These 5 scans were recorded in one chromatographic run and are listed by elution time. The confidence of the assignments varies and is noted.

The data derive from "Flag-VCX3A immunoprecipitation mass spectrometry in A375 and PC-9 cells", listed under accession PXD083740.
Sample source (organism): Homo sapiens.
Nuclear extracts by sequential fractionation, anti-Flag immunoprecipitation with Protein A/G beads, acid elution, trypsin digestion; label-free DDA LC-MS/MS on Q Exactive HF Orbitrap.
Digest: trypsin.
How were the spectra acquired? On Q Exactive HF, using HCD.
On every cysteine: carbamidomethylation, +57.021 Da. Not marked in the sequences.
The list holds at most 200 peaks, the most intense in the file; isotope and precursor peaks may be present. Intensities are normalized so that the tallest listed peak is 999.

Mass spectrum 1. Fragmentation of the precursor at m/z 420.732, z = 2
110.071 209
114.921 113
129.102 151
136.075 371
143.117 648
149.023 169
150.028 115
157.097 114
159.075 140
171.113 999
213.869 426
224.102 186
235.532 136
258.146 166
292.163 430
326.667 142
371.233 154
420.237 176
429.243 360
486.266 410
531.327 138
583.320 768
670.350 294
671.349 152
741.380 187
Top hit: VASPGPQGK - very high, 99%
Interpreted peaks: 429.243: y4, 486.266: y5, 583.320: y6, 292.163: y6++, 670.350: y7, 741.380: y8, 171.113: b2, 258.146: b3, 129.102: y1-H2O, 143.117: a2, 159.075: AS internal, 671.349: y7 isotope

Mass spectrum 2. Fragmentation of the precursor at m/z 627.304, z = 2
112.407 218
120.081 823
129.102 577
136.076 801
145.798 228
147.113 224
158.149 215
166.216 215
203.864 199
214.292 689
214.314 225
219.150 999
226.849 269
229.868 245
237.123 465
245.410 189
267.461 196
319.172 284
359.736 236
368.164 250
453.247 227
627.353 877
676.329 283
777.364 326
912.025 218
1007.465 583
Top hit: not identified

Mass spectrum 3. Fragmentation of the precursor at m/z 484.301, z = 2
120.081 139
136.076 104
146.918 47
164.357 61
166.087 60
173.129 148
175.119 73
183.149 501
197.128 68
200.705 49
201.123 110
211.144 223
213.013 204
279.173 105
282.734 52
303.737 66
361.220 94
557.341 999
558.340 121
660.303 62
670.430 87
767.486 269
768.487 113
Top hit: LSPLPVVSR - very high, 99%
Interpreted peaks: 175.119: y1, 361.220: y3, 557.341: y5, 279.173: y5++, 670.430: y6, 767.486: y7, 201.123: b2, 173.129: a2, 183.149: PL-CO internal, 197.128: PV internal, 211.144: PL internal, 558.340: y5 isotope, 768.487: y7 isotope

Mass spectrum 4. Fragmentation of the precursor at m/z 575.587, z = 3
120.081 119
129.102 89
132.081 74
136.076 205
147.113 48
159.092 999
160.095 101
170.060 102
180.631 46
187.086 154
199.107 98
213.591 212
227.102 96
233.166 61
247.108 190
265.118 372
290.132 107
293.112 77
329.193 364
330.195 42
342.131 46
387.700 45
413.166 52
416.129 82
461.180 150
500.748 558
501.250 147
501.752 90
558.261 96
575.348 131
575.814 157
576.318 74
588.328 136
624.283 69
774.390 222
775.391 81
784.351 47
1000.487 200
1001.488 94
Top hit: EYWMDPEGEMKPGR - high, 90%
Interpreted peaks: 329.193: y3, 588.328: y5, 774.390: y7, 387.700: y7++, 1000.487: y9, 500.748: y9++, 558.261: y10++, 293.112: b2, 461.180: b3-H2O, 265.118: a2, 199.107: PE-CO internal, 227.102: PE internal, 342.131: DPE internal, 413.166: PEGE internal, 136.076: immonium Y, 159.092: immonium W, 160.095: immonium W isotope, 330.195: y3 isotope, 501.250: y9++ isotope, 501.752: y9++ 2nd isotope, 775.391: y7 isotope, 1001.488: y9 isotope

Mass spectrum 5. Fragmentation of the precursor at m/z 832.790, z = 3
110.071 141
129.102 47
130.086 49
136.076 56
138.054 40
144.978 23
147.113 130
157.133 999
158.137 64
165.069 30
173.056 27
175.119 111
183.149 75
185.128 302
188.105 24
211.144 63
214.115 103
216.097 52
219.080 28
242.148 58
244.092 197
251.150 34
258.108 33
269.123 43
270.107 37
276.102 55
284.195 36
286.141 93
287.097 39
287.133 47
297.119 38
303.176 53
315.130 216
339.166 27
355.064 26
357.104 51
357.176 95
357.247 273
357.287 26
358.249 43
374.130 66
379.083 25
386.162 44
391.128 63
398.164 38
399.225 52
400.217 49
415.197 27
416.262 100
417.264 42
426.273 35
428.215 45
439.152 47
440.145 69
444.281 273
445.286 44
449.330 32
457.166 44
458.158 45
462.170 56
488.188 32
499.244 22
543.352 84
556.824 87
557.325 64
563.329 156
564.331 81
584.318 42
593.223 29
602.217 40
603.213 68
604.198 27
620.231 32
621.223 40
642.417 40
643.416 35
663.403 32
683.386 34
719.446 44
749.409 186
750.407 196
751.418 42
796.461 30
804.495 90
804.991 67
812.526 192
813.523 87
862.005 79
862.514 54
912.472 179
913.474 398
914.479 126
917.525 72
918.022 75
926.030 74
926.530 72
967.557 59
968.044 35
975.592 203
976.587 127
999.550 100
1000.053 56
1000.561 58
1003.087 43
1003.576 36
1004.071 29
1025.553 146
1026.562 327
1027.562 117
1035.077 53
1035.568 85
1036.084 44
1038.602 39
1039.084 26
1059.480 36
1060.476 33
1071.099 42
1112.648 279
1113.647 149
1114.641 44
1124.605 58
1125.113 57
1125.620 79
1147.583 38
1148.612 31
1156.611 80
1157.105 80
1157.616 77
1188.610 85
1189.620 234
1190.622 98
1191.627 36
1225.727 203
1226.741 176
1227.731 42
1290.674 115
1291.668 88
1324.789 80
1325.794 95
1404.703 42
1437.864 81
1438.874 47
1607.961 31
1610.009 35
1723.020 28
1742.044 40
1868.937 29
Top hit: AIGDAAM(ox)QDGLLVLHYGLVVSPLK - very high, 99%
Interpreted peaks: 147.113: y1, 357.247: y3, 444.281: y4, 543.352: y5, 642.417: y6, 812.526: y8, 975.592: y9, 1112.648: y10, 556.824: y10++, 1225.727: y11, 1324.789: y12, 1437.864: y13, 719.446: y13++, 1607.961: y15, 804.495: y15++, 1723.020: y16, 862.005: y16++, 926.030: y17++, 999.550: y18++, 1035.077: y19++, 1156.611: y22++, 185.128: b2, 242.148: b3, 357.176: b4, 428.215: b5, 499.244: b6, 1059.480: b11, 129.102: y1-H2O, 130.086: y1-NH3, 426.273: y4-H2O, 917.525: y17-NH3++, 967.557: y18-CH4SO++, 1026.562: y19-NH3++, 339.166: b4-H2O, 157.133: a2, 400.217: a5, 173.056: GD internal, 183.149: PL-CO internal, 211.144: PL internal, 216.097: QD-CO internal, 219.080: AM(ox) internal, 244.092: QD internal, 251.150: LH internal, 258.108: DAA internal, 276.102: M(ox)Q internal, 284.195: GLL internal, 286.141: IGD internal, 315.130: GDAA internal, 391.128: M(ox)QD internal, 399.225: DGLL internal, 110.071: immonium H, 136.076: immonium Y, 158.137: a2 isotope, 358.249: y3 isotope, 445.286: y4 isotope, 557.325: y10++ isotope, 804.991: y15++ isotope, 813.523: y8 isotope, 862.514: y16++ isotope, 918.022: y17-NH3++ isotope, 926.530: y17++ isotope, 976.587: y9 isotope, 1000.053: y18++ isotope, 1000.561: y18++ 2nd isotope, 1060.476: b11 isotope, 1113.647: y10 isotope, 1114.641: y10 2nd isotope, 1157.105: y22++ isotope, 1157.616: y22++ 2nd isotope, 1226.741: y11 isotope, 1325.794: y12 isotope, 1438.874: y13 isotope